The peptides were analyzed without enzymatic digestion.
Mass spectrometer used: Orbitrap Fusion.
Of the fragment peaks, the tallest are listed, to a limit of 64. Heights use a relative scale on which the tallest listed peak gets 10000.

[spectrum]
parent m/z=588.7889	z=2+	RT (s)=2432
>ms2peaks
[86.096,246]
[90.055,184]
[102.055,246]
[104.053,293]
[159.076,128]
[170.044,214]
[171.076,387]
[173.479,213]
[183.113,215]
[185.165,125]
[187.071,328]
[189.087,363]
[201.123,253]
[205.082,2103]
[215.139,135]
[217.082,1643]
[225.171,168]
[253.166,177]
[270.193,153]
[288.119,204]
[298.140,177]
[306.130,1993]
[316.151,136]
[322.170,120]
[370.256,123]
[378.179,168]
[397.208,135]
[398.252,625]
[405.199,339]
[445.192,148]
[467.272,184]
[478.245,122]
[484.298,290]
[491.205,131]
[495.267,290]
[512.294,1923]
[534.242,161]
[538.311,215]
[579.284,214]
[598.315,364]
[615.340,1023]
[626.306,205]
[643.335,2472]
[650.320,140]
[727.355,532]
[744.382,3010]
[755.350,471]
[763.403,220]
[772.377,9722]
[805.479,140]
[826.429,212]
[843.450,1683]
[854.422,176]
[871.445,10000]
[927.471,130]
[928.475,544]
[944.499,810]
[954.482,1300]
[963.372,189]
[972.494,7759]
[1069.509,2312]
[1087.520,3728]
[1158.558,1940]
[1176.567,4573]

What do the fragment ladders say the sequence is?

Since the precursor at m/z 588.7889 has charge 2+, its neutral mass is 1175.563 Da.

We read the y series from the C-terminus, starting from water plus a proton (19.018):
y1 90.055: +71.037 = A
y2 205.082: +115.027 = D
y3 306.130: +101.048 = T
y4 405.199: +99.069 = V
y5 534.242: +129.043 = E
From: last y ion; to: whole peptide (MH+); difference: 642.33 = a gap of unknown composition

b series, read from the N-terminus, starting from a proton (1.007):
b2 270.193: +269.186 = a gap that could be L/I + R
b3 398.252: +128.059 = Q
b4 512.294: +114.042 = N
b5 643.335: +131.041 = M
b6 772.377: +129.042 = E
b7 871.445: +99.068 = V
b8 972.494: +101.049 = T
b9 1087.520: +115.026 = D
Beyond the last b ion, up to the whole peptide (MH+, less water): 71.04 = A

Sequence with mass gaps: [269.186]QNMEVTDA.

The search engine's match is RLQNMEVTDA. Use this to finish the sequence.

269.186 = RL (calculated 269.185)
Calculated mass 1175.560 Da; observed 1175.563 Da.

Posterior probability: 99%
Fragment assignments: 90.055 (y1), 205.082 (y2), 306.130 (y3), 405.199 (y4), 534.242 (y5), 270.193 (b2), 398.252 (b3), 512.294 (b4), 643.335 (b5), 322.170 (b5(2+)), 772.377 (b6), 871.445 (b7), 972.494 (b8), 1087.520 (b9), 187.071 (y2-H2O), 288.119 (y3-H2O), 253.166 (b2-NH3), 495.267 (b4-NH3), 626.306 (b5-NH3), 755.350 (b6-NH3), 378.179 (b6-NH3(2+)), 854.422 (b7-NH3), 954.482 (b8-H2O), 1069.509 (b9-H2O), 370.256 (a3), 484.298 (a4), 615.340 (a5), 744.382 (a6), 843.450 (a7), 944.499 (a8), 1176.567 (p), 183.113 (int VT-H2O), 189.087 (int TD-CO), 201.123 (int VT), 217.082 (int TD), 298.140 (int VTD-H2O), 316.151 (int VTD), 445.192 (int EVTD), 86.096 (L/I immonium), 102.055 (E immonium), 104.053 (M immonium)